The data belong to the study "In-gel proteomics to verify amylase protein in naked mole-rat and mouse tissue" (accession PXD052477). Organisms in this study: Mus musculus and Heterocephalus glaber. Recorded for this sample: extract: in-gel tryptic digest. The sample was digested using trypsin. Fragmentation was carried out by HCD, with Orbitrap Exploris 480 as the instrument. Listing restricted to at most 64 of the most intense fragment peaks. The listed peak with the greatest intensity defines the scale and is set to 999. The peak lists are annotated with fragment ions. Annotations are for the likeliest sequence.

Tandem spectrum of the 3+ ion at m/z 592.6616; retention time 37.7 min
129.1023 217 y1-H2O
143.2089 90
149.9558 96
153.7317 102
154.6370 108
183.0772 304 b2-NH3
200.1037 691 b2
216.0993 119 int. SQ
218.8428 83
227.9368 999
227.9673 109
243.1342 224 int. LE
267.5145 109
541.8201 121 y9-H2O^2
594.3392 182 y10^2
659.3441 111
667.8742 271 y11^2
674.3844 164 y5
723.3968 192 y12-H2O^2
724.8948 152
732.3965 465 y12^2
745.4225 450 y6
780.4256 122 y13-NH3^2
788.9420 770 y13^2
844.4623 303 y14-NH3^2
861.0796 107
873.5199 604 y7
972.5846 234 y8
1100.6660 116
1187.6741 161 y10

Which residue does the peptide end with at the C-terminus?
K, that is, lysine.

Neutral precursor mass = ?
Evaluating 3 × (m/z − 1.00728) gives 1774.963 Da.

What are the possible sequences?
AQLEFSQVKAEIERK
Reliability: firm

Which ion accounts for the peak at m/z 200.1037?
The peak at m/z 200.1037 belongs to b2, i.e. the first 2 residues (AQ), charge 1+.

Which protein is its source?
Myosin-6 (GW7_06150, G5ASL9, Heterocephalus glaber), residues 3742 to 3756; it is shared, with other genes numbering 1.